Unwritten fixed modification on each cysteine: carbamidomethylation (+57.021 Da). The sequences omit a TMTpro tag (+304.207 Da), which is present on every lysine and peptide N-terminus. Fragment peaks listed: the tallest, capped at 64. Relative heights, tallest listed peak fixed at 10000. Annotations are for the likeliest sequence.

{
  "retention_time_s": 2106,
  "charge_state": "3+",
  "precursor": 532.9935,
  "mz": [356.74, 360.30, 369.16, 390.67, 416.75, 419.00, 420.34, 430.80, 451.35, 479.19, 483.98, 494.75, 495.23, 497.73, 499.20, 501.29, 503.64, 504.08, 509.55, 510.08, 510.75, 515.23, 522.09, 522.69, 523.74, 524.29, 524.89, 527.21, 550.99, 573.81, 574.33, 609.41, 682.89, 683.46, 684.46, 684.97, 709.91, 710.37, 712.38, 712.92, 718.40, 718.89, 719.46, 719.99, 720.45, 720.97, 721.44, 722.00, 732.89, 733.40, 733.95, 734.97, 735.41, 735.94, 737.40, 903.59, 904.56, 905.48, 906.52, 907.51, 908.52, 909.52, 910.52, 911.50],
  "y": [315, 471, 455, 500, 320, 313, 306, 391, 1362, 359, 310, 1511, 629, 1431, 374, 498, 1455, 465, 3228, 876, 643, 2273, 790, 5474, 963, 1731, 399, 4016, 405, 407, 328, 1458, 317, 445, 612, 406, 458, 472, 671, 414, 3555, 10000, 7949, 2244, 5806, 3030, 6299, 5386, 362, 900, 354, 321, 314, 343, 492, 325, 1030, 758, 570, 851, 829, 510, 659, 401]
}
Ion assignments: y1 451.35, b6(2+) 494.75, b2-NH3 515.23, y7-H2O(2+) 524.29, prec-H2O(3+) 527.21, y3 609.41, y4 737.40
Candidate: RAQSLQSAK - fairly high, 90%
Chemical formula: C56[13C]14H123N17[15N]4O20; Calculated mass: 1595.9604 Da; Precursor error: -1.1 ppm; Share of listed intensity explained: 14%; Bonds covered: 3 of 8; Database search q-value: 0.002; Protein match: Periplakin (PPL, O60437); Location: 721-729; Species: Homo sapiens; Precursor neutral mass: 1595.959 Da

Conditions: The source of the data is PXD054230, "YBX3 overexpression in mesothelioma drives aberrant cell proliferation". The sample derives from Homo sapiens. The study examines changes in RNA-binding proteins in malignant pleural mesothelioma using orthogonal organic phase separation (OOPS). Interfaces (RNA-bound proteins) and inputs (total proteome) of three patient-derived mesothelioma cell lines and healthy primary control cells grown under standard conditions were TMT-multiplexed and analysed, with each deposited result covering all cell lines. Recorded for this sample: material: cultured cells; mixed conditions: mesothelioma patient-derived cell lines 7T, 8T, 13T and healthy primary control cells. Enzyme used for proteolysis: trypsin. Precursors were fragmented using CID; instrument: Orbitrap Fusion Lumos. Fragment tolerance: 0.5 m/z.